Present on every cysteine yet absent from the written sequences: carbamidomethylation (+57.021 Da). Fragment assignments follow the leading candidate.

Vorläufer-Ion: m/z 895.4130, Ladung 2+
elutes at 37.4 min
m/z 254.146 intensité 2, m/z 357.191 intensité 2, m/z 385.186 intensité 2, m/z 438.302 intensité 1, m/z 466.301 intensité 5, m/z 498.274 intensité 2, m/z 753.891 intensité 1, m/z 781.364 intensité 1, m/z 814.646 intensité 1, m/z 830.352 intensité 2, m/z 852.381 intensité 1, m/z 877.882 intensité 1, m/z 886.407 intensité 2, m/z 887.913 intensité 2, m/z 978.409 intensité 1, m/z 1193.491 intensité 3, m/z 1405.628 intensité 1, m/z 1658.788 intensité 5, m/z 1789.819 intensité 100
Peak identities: y11+ at 1193.49, y13+ +LV at 1405.63, y15++ +GV at 781.36, y16+ +P at 1658.79, b4+ at 385.19, b5+ +L at 498.27, precursor-H2O++ at 886.41, precursor+ at 1789.82
Peptide call: MPGVLVTDFNQGTTSGK + a potassium ion in place of a proton (+37.956 Da) (site open)
Certainty: 40%
Observed mass: 1788.811 Da

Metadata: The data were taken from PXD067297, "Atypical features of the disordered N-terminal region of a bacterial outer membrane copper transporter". The origin of the sample is Caulobacter vibrioides NA1000. Sample conditions: strain: NA1000; medium: PYE. Enzymatic digestion was performed using trypsin. The experiment used timsTOF Pro as its mass spectrometer.